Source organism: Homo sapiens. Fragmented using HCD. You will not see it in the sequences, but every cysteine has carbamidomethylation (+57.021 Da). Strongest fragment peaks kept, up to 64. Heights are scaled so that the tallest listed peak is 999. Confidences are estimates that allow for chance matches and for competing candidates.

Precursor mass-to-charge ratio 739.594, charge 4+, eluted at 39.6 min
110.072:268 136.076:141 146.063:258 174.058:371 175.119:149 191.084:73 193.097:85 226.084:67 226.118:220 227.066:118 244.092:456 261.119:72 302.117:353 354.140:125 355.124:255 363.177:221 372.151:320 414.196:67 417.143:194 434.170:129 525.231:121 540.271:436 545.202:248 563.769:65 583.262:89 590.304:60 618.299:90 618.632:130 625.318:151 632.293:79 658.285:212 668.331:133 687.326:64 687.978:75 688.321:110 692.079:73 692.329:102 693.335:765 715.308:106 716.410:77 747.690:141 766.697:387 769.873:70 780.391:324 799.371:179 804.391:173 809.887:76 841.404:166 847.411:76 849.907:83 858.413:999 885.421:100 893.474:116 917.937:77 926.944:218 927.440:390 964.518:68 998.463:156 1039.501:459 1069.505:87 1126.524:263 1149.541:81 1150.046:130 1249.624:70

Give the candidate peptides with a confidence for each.
  (ac)-MQDQLGYPQHPGLNAHGAAQMQPMHR	almost certain

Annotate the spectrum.
y1 +R at 175.12; y4 +PMH at 540.27; y5 +Q at 668.33; y6 +M at 799.37; y8 +AQ at 998.46; y9 +A at 1069.51; y10 +G at 1126.52; y10++ at 563.77; y11++ +H at 632.29; y15++ at 809.89; y16++ +P at 858.41; y17++ +H at 926.94; y17+++ at 618.30; y19++ +PQ at 1039.50; y19+++ at 693.34; y20+++ +Y at 747.69; y21++ +G at 1149.54; y21+++ at 766.70; y22+++ +L at 804.39; y24+++ +DQ at 885.42; b1 +(ac)-M at 174.06; b2 +Q at 302.12; b3 +D at 417.14; b4 +Q at 545.20; b5 +L at 658.29; b6 +G at 715.31; y16-NH3++ at 849.91; a1 at 146.06; internal PQ at 226.12; internal QD at 244.09; internal PQH at 363.18; internal QDQ at 372.15; internal DQLG at 414.20; internal PGLNAH at 590.30; imm(H) at 110.07; imm(Y) at 136.08; y17+++ 13C at 618.63; y17++ 13C at 927.44; y21++ 13C at 1150.05

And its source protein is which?
Transcription factor SOX-2 (SOX2, P48431), residues 174 to 199.

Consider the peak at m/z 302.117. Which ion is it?
The peak at m/z 302.117 belongs to b2, i.e. the first 2 residues (MQ), charge 1+.

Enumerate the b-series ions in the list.
b1, b2, b3, b4, b5 and b6.